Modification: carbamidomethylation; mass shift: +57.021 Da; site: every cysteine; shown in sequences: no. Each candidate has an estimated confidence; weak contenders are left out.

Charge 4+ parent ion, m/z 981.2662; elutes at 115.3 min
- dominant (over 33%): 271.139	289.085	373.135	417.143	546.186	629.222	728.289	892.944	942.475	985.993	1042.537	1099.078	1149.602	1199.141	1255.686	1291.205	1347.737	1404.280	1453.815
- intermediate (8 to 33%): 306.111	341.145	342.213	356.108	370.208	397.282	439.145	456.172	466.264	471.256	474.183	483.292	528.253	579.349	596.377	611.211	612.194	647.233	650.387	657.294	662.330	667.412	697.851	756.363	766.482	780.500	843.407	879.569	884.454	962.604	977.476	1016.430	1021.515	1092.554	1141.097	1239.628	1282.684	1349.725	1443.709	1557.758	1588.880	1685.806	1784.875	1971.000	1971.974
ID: [+42.0106]-MDQETVGNVVLLAIVTLISVVQNGFFAHKVEHESR
Confidence: very strong
Alternatives: nothing close
Modifications: acetylation on the N-terminus
Molecular formula: C175H281N47O53S
Calculated mass: 3921.0459 Da
Error: -2.6 ppm
Organism: Homo sapiens
Order not fixed by the main ion series: M1-D2, G7-V9, G24-F25, H32-R35
Peak identities:
271.14  int VGN
289.09  b2
370.21  int VGNV
373.14  int DQE
397.28  int VLLA
417.14  b3
474.18  int DQET
528.25  y4
546.19  b4
629.22  b5-H2O
647.23  b5
657.29  y5
728.29  b6-H2O
756.36  y6
843.41  y14++
884.45  y7
892.94  y15++
942.48  y16++
977.48  y17-NH3++
985.99  y17++
1016.43  b9
1021.52  y8
1042.54  y18++
1092.55  y9
1099.08  y19++
1141.10  y20-NH3++
1149.60  y20++
1199.14  y21++
1239.63  y10
1255.69  y22++
1282.68  y23-NH3++
1291.21  y23++
1347.74  y24++
1404.28  y25++
1443.71  y12
1453.82  y26++
1557.76  y13
1588.88  y29++
1685.81  y14
1784.88  y15

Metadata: Sample origin: Homo sapiens. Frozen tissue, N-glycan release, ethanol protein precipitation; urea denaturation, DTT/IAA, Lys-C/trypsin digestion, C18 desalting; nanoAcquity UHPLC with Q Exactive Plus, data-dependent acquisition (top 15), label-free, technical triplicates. Recorded for this sample: material: lung tissue; clinical group: lung adenocarcinoma tumor; method: nanoLC-MS/MS, Q Exactive Plus, data-dependent, label-free. Enzyme used for proteolysis: trypsin. Fragmentation type: HCD.